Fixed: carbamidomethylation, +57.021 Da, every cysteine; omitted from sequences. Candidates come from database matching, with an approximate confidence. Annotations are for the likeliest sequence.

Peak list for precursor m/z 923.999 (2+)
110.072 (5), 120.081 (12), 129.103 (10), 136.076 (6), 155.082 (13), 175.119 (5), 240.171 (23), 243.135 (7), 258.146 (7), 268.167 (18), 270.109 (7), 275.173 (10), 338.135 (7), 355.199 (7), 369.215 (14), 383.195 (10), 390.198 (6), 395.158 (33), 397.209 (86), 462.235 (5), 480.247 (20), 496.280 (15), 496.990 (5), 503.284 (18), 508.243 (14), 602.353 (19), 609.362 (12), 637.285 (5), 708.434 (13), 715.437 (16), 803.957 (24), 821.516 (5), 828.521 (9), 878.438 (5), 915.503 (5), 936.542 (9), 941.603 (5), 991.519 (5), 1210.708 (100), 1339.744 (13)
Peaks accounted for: 129.10 = y1-H2O, 155.08 = internal PG, 243.14 = internal LE, 258.15 = y2-NH3, 268.17 = internal PGL, 270.11 = internal PGD, 275.17 = y2, 338.14 = b3, 383.20 = internal PGDI, 390.20 = y3, 395.16 = b4, 397.21 = internal EPGL, 480.25 = a5, 496.28 = internal PGDII, 503.28 = y4, 508.24 = b5, 602.35 = y5, 609.36 = internal PGDIII, 637.29 = b6, 715.44 = y6, 803.96 = y15²⁺, 828.52 = y7, 941.60 = y8, 1210.71 = y11, 1339.74 = y12
Candidate: (pyro)-QEPGLEPGDIIIVLDQK
ID confidence: 99%
Formula: C83H135N19O28 | Monoisotopic mass: 1845.9724 Da | Share of listed intensity explained: 80% | Measured neutral mass: 1845.983 Da

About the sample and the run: Species sampled: Homo sapiens. Method used for fragmentation: HCD.